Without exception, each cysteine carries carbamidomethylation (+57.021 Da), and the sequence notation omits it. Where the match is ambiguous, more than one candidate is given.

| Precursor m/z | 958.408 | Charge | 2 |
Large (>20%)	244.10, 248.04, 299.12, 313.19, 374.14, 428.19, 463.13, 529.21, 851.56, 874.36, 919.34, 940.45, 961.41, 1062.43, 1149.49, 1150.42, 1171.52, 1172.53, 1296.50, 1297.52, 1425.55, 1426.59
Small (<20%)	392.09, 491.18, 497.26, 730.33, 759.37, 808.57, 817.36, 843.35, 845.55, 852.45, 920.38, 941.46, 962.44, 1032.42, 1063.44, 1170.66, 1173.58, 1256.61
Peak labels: 248.04 b_2, 313.19 y_3, 374.14 b_4-H2O, 392.09 b_4, 428.19 y_4, 463.13 a_5, 491.18 b_5, 529.21 y_5, 730.33 y_7, 817.36 y_8, 874.36 y_9, 961.41 y_10, 962.44 y_10 isotope, 1062.43 y_11, 1063.44 y_11 isotope, 1149.49 y_12, 1150.42 y_12 isotope, 1296.50 y_13, 1297.52 y_13 isotope, 1425.55 y_14, 1426.59 y_14 isotope
Candidates:
  SCSGVEFSTSGSSNTDTGK(+8) | 99%
Mods: a heavy SILAC label on K19; Calculated monoisotopic mass: 1914.7993 Da; Protein match: Non-selective voltage-gated ion channel VDAC2 (VDAC2, P45880); Residues: 46-64; Taxon: Homo sapiens; Observed mass: 1914.801 Da

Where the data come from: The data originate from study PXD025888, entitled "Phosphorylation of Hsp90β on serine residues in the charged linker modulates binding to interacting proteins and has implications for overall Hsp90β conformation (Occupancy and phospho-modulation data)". The biological material was derived from Homo sapiens. Instrument | Orbitrap Fusion. Fragment masses are of low resolution, good to about 0.5 m/z.